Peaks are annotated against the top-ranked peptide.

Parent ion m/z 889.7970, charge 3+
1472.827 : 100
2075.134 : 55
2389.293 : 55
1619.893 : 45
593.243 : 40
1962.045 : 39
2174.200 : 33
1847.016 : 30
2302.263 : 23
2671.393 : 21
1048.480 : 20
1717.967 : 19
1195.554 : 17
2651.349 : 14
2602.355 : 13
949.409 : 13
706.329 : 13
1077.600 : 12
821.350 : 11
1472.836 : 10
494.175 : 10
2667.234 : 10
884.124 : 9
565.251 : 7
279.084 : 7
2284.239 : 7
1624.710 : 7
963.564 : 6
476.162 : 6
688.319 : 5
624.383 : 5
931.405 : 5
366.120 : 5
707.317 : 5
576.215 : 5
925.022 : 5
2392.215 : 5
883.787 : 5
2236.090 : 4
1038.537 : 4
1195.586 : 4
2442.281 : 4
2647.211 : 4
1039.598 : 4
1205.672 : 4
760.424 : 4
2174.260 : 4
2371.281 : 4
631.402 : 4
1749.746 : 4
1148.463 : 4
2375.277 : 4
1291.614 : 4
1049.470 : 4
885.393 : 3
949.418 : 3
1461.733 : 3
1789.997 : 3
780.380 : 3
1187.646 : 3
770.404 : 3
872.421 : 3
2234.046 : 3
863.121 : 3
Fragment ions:
y6 624.383
y9 963.564
y11 1077.600
y12 1205.672
y15 1472.827
y16 1619.893
y18 1789.997
y19 1847.016
y20 1962.045
y21 2075.134
y22 2174.200
y23 2302.263
y24 2389.293
b2 279.084
b3 366.120
b4 494.175
b5 593.243
b6 706.329
b7 821.350
b9 949.409
b10 1048.480
b11 1195.554
y12-H2O 1187.646
y23-H2O 2284.239
y24-H2O 2371.281
b4-H2O 476.162
b5-NH3 576.215
b6-H2O 688.319
b9-H2O 931.405
a5 565.251
precursor-H2O+++ 883.787
precursor-NH3+++ 884.124
Sequence: M[+15.9949]MSQVLDGAVFPGIQGGPLEHVIAGK, 75%; MM[+15.9949]SQVLDGAVFPGIQGGPLEHVIAGK, 25%
Localization is not certain.
From protein: Serine hydroxymethyltransferase (glyA, A0A3M7TFI4)
Organism: Chryseobacterium nematophagum
Precursor neutral mass: 2666.369 Da

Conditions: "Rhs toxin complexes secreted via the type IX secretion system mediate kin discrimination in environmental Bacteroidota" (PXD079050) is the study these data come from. Taxon: Chryseobacterium nematophagum. Sample details: material: culture supernatant (secreted proteins); time: overnight culture; extract: TCA precipitation. The enzyme used for digestion was trypsin. Data were collected on timsTOF HT.